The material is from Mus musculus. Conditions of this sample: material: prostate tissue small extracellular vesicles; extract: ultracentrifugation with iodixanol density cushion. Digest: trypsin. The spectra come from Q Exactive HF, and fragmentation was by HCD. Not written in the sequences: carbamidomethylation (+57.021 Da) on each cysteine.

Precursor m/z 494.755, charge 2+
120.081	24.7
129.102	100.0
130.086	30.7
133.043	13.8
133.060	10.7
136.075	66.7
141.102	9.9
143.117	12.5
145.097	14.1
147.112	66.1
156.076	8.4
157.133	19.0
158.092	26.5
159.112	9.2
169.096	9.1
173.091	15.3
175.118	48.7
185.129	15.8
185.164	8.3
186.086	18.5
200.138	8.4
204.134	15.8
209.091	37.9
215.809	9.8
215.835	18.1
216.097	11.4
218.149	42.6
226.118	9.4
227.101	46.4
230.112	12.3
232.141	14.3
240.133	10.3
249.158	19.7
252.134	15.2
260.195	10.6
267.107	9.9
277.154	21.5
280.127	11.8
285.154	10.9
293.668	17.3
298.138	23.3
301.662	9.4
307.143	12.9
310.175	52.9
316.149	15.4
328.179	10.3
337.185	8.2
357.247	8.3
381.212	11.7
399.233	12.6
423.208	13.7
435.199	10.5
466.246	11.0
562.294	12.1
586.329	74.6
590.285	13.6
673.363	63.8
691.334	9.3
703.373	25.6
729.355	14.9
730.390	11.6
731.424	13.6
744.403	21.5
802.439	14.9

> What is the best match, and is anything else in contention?
1) [Acetyl]-TTASPSQVR, 0.98

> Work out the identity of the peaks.
y(1)-NH3 at 158.092, y(1) at 175.118, b(2)-H2O at 227.101, y(5)-NH3^2 at 285.154, y(5)^2 at 293.668, b(3)-H2O at 298.138, b(3) at 316.149, y(6)-H2O^2 at 328.179, y(6)^2 at 337.185, y(5) at 586.329, y(6) at 673.363, y(7) at 744.403

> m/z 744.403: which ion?
Ion: y(7). m/z: 744.403. Corresponds to the last 7 residues (ASPSQVR), charge 1+.

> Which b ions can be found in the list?
b3.

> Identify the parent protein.
Ferritin heavy chain (Fth1, P09528), residues 2 to 10.